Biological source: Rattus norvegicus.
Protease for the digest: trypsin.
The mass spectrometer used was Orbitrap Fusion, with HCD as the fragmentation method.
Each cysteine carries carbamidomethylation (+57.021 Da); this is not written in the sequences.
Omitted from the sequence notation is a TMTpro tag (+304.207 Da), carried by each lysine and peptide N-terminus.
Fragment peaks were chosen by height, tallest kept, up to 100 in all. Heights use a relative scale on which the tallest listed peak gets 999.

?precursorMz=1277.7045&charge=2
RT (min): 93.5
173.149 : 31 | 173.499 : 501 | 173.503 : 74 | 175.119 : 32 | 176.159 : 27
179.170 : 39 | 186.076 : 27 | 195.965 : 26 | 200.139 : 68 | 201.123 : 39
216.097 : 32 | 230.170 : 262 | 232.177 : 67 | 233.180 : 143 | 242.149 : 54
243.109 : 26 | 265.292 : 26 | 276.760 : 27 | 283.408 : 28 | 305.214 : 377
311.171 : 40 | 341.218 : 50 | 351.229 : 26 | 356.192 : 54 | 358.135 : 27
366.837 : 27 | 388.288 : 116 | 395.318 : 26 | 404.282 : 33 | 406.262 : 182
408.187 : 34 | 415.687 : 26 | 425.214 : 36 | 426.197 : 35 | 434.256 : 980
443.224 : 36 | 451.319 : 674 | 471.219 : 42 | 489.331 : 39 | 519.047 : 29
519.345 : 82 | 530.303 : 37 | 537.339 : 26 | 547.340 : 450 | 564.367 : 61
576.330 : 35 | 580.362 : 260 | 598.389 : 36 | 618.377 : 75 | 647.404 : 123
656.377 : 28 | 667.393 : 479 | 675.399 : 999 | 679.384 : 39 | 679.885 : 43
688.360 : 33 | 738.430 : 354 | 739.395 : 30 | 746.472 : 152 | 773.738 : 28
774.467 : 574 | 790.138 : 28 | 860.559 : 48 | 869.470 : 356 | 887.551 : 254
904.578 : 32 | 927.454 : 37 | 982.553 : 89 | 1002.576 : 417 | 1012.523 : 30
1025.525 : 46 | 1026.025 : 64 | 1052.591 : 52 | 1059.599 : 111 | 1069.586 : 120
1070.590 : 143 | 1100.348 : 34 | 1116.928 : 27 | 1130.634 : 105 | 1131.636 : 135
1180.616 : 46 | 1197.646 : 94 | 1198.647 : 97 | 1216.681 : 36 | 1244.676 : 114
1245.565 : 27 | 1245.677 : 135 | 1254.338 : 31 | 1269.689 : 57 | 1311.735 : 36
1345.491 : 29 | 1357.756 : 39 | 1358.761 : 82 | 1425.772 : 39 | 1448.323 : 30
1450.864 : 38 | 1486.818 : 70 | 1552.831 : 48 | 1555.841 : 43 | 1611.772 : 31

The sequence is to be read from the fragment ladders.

The neutral mass of the precursor (m/z 1277.7045, 2+) is 2553.394 Da.

Stepping through the y ions from the C-terminus, beginning from water plus a proton (19.018):
y1 451.319: +432.301 = K(+304.21)
y2 580.362: +129.043 = E
y3 667.393: +87.031 = S
y4 738.430: +71.037 = A
y5 869.470: +131.040 = M
y6 982.553: +113.083 = L/I
y7 1069.586: +87.033 = S
y8 1197.646: +128.060 = Q
y ion 1552.831: +355.185 = a gap (residues unknown)
Last y -> MH+ (whole peptide): 1001.57 = a gap (residues unknown)

Stepping through the b ions from the N-terminus, beginning from a proton (1.007):
b1 434.256: +433.249 = E with the terminal +304.21
b2 547.340: +113.084 = L/I
b3 675.399: +128.059 = Q
b4 774.467: +99.068 = V
b5 887.551: +113.084 = L/I
b6 1002.576: +115.025 = D
b7 1059.599: +57.023 = G
b8 1130.634: +71.035 = A
b9 1244.676: +114.042 = N
b10 1357.756: +113.080 = L/I

The sequence assigned to this spectrum is ELQVLDGANIQSIMASEK, and its computed mass is 2553.397 Da. Telling L from I takes more than these masses.

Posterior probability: 99%
Explained peaks: 451.319 = y1; 580.362 = y2; 667.393 = y3; 738.430 = y4; 869.470 = y5; 982.553 = y6; 1069.586 = y7; 1197.646 = y8; 1552.831 = y12; 434.256 = b1; 547.340 = b2; 675.399 = b3; 774.467 = b4; 887.551 = b5; 1002.576 = b6; 1059.599 = b7; 1130.634 = b8; 1244.676 = b9; 1357.756 = b10; 1180.616 = y8-NH3; 406.262 = a1; 519.345 = a2; 647.404 = a3; 746.472 = a4; 1216.681 = a9; 201.123 = int(SI); 216.097 = int(QS); 242.149 = int(LQ); 243.109 = int(GAN); 341.218 = int(LQV); 356.192 = int(NIQ); 358.135 = int(DGAN); 443.224 = int(NIQS); 305.214 = tag ion; 1070.590 = y7 M+1; 1131.636 = b8 M+1; 1198.647 = y8 M+1; 1245.677 = b9 M+1